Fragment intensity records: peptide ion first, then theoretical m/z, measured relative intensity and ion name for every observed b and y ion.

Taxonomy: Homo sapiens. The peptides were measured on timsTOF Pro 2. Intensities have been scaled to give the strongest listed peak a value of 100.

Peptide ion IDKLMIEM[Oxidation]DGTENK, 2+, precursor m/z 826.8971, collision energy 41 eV
229.118 84.7 [b2]
357.213 68.4 [b3]
390.198 39.8 [y3]
470.297 74.5 [b4]
491.246 49.0 [y4]
548.267 96.9 [y5]
601.338 82.7 [b5]
714.422 65.3 [b6]
810.330 32.6 [y7]
843.464 46.9 [b7]
939.372 100.0 [y8]
990.500 59.2 [b8]
1052.456 41.8 [y9]
1105.527 49.0 [b9]
1183.497 20.4 [y10]
1296.581 20.4 [y11]
1392.639 40.8 [b12]
1424.676 38.8 [y12]

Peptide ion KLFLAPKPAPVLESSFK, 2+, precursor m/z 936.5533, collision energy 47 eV
502.339 100.0 [b4]
573.376 33.5 [b5]
798.524 50.3 [b7]
1074.583 29.5 [y10]
1299.731 26.9 [y12]
1370.768 6.0 [y13]

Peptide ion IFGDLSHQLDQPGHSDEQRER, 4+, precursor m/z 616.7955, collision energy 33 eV
261.160 73.8 [b2]
359.186 61.1 [y5++]
528.745 58.0 [y8++]
557.255 55.6 [y9++]
605.782 100.0 [y10++]
633.324 63.5 [b6]
669.811 59.5 [y11++]
717.364 37.3 [y5]
727.324 77.0 [y12++]
783.866 84.9 [y13++]
847.896 63.5 [y14++]
898.442 52.4 [b8]
916.425 50.0 [y15++]
959.941 54.8 [y16++]
1016.483 37.3 [y17++]
1210.556 23.8 [y10]
1254.611 39.7 [b11]
1338.615 34.9 [y11]

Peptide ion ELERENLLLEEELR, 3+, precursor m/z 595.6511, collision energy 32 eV
288.203 16.0 [y2]
372.177 15.4 [b3]
386.185 24.7 [b6++]
394.711 27.6 [y6++]
417.246 17.6 [y3]
442.727 17.2 [b7++]
528.278 15.6 [b4]
546.288 13.1 [y4]
657.320 15.4 [b5]
675.331 45.8 [y5]
771.363 23.0 [b6]
771.910 13.5 [y12++]
788.415 100.0 [y6]
884.447 37.1 [b7]
901.499 11.4 [y7]
997.531 14.9 [b8]
1110.615 8.7 [b9]
1128.626 12.2 [y9]

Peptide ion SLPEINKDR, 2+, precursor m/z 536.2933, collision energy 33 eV
201.123 69.6 [b2]
290.146 100.0 [y2]
532.284 88.0 [y4]
645.368 39.1 [y5]
654.346 57.6 [b6]
774.410 46.7 [y6]
871.463 63.0 [y7]

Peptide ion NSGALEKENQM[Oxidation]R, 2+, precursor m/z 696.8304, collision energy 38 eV
330.141 100.0 [b4]
443.225 52.6 [b5]
450.213 41.5 [y3]
564.256 50.6 [y4]
572.267 54.0 [b6]
700.362 46.0 [b7]
821.393 33.5 [y6]
943.448 30.3 [b9]
950.436 33.5 [y7]
1063.520 37.5 [y8]
1134.557 15.8 [y9]

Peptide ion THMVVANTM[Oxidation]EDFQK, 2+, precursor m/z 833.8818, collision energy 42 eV
239.114 45.0 [b2]
370.154 98.5 [b3]
422.240 55.0 [y3]
469.223 42.7 [b4]
537.267 53.4 [y4]
568.291 65.6 [b5]
639.328 93.9 [b6]
666.309 38.9 [y5]
753.371 58.8 [b7]
813.345 38.9 [y6]
854.419 35.1 [b8]
914.392 38.9 [y7]
1028.435 100.0 [y8]
1099.472 59.5 [y9]
1130.497 57.3 [b10]
1198.541 96.2 [y10]
1245.524 33.6 [b11]
1297.609 35.1 [y11]
1428.650 24.4 [y12]
1520.651 49.6 [b13]

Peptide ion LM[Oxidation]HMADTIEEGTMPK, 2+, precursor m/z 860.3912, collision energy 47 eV
244.166 100.0 [y2]
261.127 26.5 [b2]
375.206 27.1 [y3]
398.186 30.5 [b3]
476.254 37.1 [y4]
529.226 35.8 [b4]
533.275 20.5 [y5]
600.263 45.7 [b5]
662.318 51.7 [y6]
715.290 60.9 [b6]
791.360 51.0 [y7]
816.338 21.2 [b7]
1005.492 19.2 [y9]
1058.464 22.5 [b9]
1120.519 31.8 [y10]
1191.556 29.8 [y11]
1322.597 39.1 [y12]
1459.656 15.2 [y13]
1476.617 8.6 [b13]

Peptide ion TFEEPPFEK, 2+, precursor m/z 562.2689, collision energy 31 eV
249.123 35.1 [b2]
423.224 31.0 [y3]
520.277 26.4 [y4]
617.329 100.0 [y5]
701.314 20.1 [b6]
746.372 28.1 [y6]
875.415 85.6 [y7]
1022.483 41.9 [y8]

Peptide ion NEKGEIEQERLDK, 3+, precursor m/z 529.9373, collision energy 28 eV
244.093 17.1 [b2]
459.238 38.8 [y7++]
515.780 34.9 [y8++]
531.325 14.2 [y4]
558.252 18.2 [b5]
608.812 19.9 [y10++]
660.367 7.8 [y5]
671.336 23.1 [b6]
672.859 100.0 [y11++]
721.350 45.9 [b12++]
737.381 43.4 [y12++]
788.426 14.2 [y6]
800.378 16.7 [b7]
917.469 14.6 [y7]
1030.553 7.1 [y8]

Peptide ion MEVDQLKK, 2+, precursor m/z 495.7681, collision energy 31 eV
261.090 12.7 [b2]
275.208 14.3 [y2]
360.159 4.9 [b3]
388.292 10.3 [y3]
475.186 10.1 [b4]
516.350 25.5 [y4]
603.244 6.0 [b5]
631.377 26.4 [y5]
716.328 9.7 [b6]
730.446 100.0 [y6]
844.423 6.6 [b7]
859.488 51.1 [y7]